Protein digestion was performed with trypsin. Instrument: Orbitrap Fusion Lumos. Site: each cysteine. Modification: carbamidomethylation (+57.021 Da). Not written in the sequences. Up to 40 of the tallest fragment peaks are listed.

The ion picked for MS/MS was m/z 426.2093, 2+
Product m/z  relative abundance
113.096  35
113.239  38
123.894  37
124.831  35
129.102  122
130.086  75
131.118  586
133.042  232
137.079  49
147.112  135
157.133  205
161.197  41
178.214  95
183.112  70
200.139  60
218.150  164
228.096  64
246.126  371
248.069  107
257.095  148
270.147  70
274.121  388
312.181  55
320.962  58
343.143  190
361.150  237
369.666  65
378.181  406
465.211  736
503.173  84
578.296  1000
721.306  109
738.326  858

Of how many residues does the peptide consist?
A total of 7 residues.

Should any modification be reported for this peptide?
No.

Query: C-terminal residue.
That is lysine (K).

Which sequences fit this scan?
LCLSCAK
ID confidence: firm, 99%
Close rivals: none in contention

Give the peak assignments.
y5 = 578.296, y6 = 738.326, y4 = 465.211, y3 = 378.181, b2 = 274.121, a2 = 246.126, y3-NH3 = 361.150, imm C(cam) = 133.042, y2 = 218.150, y1 = 147.112, y1-H2O = 129.102, y6-NH3 = 721.306, int. SC = 248.069, y1-NH3 = 130.086, y6++ = 369.666, y2-H2O = 200.139

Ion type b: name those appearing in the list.
b2.

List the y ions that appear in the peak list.
y1, y2, y3, y4, y5 and y6.

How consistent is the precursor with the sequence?
Calculated m/z 426.2093 implies an error of -0.1 ppm.

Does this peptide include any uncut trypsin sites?
The peptide contains none.